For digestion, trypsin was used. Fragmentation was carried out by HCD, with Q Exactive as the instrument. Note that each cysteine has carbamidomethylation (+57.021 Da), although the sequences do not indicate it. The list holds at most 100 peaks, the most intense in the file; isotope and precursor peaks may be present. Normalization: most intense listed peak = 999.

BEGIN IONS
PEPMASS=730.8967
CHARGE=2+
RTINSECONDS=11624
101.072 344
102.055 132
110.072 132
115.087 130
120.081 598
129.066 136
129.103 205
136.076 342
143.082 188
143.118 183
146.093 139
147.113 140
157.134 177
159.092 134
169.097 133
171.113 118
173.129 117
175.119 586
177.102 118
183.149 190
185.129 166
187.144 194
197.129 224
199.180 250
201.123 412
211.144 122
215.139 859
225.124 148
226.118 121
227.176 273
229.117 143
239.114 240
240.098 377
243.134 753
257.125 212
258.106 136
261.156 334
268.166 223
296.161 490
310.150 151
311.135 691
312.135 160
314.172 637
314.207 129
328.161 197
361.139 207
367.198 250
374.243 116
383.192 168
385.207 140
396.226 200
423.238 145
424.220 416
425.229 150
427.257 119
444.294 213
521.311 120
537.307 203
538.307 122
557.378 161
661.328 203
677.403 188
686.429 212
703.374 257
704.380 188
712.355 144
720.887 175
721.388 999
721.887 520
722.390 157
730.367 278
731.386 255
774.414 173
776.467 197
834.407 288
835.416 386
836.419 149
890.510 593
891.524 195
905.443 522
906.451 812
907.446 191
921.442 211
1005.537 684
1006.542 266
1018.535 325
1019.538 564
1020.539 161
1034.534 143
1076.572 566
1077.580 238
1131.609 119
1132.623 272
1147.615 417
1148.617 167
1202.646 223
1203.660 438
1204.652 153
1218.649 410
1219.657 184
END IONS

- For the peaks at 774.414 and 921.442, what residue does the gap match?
  Peak-to-peak difference 147.028; matches methionine (M) with oxidation, residue mass 147.035.

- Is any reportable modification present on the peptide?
  Yes. Modification list: oxidation on M6.

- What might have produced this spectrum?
  * ELALLM(ox)LGQVSDR - 0.99

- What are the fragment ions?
  101.072 imm Q, 102.055 a1, 175.119 y1, 215.139 a2, 225.124 b2-H2O, 243.134 b2, 296.161 b3-H2O, 314.172 b3, 427.257 b4, 661.328 y6, 774.414 y7, 921.442 y8, 1034.534 y9, 1147.615 y10, 1148.617 y10 isotope, 1218.649 y11, 1219.657 y11 isotope